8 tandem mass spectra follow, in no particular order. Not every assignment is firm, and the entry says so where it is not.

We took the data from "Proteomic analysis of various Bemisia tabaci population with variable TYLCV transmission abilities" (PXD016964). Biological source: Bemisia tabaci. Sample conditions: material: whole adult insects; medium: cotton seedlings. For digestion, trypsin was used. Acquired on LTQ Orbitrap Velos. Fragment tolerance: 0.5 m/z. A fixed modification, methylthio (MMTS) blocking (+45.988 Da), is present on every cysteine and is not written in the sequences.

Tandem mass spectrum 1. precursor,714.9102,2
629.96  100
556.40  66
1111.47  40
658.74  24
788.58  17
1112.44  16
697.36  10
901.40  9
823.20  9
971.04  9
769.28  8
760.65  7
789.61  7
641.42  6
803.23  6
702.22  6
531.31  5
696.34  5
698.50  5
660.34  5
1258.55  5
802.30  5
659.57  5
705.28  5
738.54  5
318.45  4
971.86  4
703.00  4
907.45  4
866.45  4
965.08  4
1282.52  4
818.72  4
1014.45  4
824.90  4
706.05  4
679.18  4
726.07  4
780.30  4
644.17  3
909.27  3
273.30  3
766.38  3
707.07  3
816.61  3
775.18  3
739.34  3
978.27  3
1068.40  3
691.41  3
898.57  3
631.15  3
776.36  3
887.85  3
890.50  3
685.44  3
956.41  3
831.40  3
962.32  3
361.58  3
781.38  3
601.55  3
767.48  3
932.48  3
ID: unassigned

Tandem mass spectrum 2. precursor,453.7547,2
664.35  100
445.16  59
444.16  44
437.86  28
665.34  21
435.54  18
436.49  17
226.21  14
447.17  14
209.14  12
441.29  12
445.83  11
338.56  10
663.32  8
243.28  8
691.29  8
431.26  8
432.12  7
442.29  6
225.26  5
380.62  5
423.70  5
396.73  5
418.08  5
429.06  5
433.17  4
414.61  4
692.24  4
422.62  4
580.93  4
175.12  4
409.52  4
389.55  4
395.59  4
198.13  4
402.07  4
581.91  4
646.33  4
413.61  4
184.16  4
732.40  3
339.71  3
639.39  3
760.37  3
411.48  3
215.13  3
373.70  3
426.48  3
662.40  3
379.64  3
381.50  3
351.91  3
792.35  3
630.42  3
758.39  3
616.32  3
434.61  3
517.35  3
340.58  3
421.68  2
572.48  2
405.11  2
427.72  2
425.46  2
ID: NKPGVYTK
Probability: 55%
Matched peaks: 215.13 [a2], 225.26 [b2-H2O], 226.21 [b2-NH3], 445.16 [prec-H2O++], 646.33 [y6-H2O], 664.35 [y6], 665.34 [y6 M+1], 760.37 [b7]

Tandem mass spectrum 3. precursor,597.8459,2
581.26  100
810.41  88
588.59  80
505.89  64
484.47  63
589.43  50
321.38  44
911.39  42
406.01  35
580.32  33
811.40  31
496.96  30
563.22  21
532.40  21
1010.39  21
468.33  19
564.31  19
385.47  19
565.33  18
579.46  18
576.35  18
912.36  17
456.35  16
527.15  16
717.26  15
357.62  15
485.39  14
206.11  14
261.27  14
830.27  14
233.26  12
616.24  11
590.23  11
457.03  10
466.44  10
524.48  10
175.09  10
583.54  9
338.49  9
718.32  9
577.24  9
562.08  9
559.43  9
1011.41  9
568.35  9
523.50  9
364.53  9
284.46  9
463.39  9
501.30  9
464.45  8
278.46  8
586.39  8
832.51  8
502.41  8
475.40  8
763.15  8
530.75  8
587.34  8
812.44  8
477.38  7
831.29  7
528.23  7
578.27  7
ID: AIVTPHLGASTK
Probability: 98%
Matched intensity: 35%; Backbone bonds with an ion: 5 of 11; Taxon: Bemisia tabaci
Matched peaks: 406.01 [y4 or y8++], 456.35 [y9++], 463.39 [y5], 505.89 [y10++], 576.35 [y6], 588.59 [prec-H2O++], 810.41 [y8], 811.40 [y8 M+1], 832.51 [a9], 911.39 [y9], 912.36 [y9 M+1], 1010.39 [y10], 1011.41 [y10 M+1]

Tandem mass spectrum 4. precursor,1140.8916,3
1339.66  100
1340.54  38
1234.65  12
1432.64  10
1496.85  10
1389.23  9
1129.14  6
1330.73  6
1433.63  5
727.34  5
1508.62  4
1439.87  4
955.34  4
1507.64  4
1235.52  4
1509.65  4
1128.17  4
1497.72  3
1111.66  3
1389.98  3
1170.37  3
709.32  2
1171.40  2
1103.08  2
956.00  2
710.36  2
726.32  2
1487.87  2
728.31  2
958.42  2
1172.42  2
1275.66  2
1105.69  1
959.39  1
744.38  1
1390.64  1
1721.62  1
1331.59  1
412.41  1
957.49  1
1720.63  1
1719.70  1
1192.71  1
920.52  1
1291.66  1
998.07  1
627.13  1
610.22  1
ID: DNTVNTVPLPDFGGHHPDPNLTYAADLVTAMK
Probability: 60%
Matched peaks: 709.32 [b20+++], 727.34 [b7-NH3], 728.31 [b7-NH3 M+1], 1128.17 [y21++], 1170.37 [b22++], 1507.64 [y14], 1508.62 [y14 M+1]

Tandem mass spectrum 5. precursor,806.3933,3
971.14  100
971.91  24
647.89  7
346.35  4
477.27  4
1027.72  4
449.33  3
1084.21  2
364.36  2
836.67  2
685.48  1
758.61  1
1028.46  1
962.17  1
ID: CTLIPGDGVGPELVHCVLEVFK
Probability: 60%
Matched peaks: 364.36 [b3], 477.27 [b4], 647.89 [y18+++], 971.14 [y18++], 1027.72 [y19++], 1084.21 [y20++]

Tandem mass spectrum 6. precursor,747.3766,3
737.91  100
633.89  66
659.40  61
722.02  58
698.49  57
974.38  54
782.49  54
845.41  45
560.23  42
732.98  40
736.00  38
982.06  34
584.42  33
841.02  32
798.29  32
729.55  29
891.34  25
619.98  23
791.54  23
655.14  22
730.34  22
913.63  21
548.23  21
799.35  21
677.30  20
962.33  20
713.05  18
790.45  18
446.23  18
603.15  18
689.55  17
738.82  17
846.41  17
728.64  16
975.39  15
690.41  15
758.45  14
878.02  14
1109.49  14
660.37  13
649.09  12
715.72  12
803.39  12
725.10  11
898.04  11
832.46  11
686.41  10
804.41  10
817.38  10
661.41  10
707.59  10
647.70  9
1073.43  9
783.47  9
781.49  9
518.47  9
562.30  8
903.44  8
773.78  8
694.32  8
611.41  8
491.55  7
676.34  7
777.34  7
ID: NYHFVHPSANVESVVNGTIR
Probability: 99%
Matched intensity: 55%; Backbone bonds with an ion: 12 of 19; Taxon: Bemisia tabaci
Matched peaks: 446.23 [y4], 491.55 [b8++], 560.23 [y5], 584.42 [b10++], 633.89 [b11++], 659.40 [y6], 660.37 [y6 M+1], 698.49 [b12++], 722.02 [y14++], 732.98 [b13-H2O++], 758.45 [y7], 782.49 [b14-H2O++], 790.45 [y15++], 791.54 [b14++], 798.29 [b6], 799.35 [b6 M+1], 841.02 [b15++], 845.41 [y8], 846.41 [y8 M+1], 898.04 [b16++], 913.63 [y17++], 974.38 [y9], 975.39 [y9 M+1], 982.06 [y18++], 1073.43 [y10]

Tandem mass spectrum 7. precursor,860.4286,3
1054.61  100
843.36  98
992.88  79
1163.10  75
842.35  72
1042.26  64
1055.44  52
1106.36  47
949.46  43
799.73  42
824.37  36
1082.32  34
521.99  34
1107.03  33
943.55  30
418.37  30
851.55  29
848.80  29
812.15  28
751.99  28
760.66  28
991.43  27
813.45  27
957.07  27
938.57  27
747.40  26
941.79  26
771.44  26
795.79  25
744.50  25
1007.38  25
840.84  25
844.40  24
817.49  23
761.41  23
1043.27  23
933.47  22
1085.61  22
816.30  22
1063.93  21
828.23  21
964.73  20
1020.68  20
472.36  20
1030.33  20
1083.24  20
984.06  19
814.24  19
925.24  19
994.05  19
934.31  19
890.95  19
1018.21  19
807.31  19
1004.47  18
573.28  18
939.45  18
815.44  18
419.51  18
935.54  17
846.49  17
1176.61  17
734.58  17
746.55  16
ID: FVLSGANIMCPGLTSPGAIMTPVEK
Probability: 90%
Matched intensity: 23%; Backbone bonds with an ion: 8 of 24; Taxon: Bemisia tabaci
Matched peaks: 472.36 [y4], 521.99 [y10++], 573.28 [y5], 817.49 [y7], 824.37 [y16++], 846.49 [b17++], 933.47 [b9], 938.57 [b19++], 1042.26 [y10], 1043.27 [y10 M+1], 1054.61 [b21++], 1082.32 [b10], 1083.24 [b10 M+1]

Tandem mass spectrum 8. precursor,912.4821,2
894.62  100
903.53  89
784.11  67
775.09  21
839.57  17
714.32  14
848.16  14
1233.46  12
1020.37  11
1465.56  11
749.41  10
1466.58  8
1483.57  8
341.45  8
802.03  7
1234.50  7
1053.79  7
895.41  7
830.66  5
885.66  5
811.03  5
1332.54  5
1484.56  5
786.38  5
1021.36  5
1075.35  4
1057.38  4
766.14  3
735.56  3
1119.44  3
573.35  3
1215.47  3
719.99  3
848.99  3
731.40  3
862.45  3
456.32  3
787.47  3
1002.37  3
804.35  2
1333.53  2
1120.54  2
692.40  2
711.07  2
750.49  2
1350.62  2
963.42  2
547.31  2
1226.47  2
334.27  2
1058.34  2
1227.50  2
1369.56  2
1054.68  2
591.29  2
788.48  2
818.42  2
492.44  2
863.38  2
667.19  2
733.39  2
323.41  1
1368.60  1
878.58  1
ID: EKPHVNVGTIGHVDHGK
Probability: 99%
Matched intensity: 53%; Backbone bonds with an ion: 11 of 16; Taxon: Bemisia tabaci
Matched peaks: 692.40 [y6], 749.41 [y7], 750.49 [y7 M+1], 784.11 [y15++], 786.38 [b7-H2O], 787.47 [b7-H2O M+1], 804.35 [b7], 848.16 [y16++], 862.45 [y8], 863.38 [y8 M+1], 903.53 [prec-H2O++], 1002.37 [y10-H2O], 1020.37 [y10], 1021.36 [y10 M+1], 1057.38 [b10-H2O], 1075.35 [b10], 1119.44 [y11], 1120.54 [y11 M+1], 1215.47 [y12-H2O], 1233.46 [y12], 1234.50 [y12 M+1], 1332.54 [y13], 1333.53 [y13 M+1], 1350.62 [b13-H2O], 1368.60 [b13], 1465.56 [b14-H2O], 1483.57 [b14], 1484.56 [b14 M+1]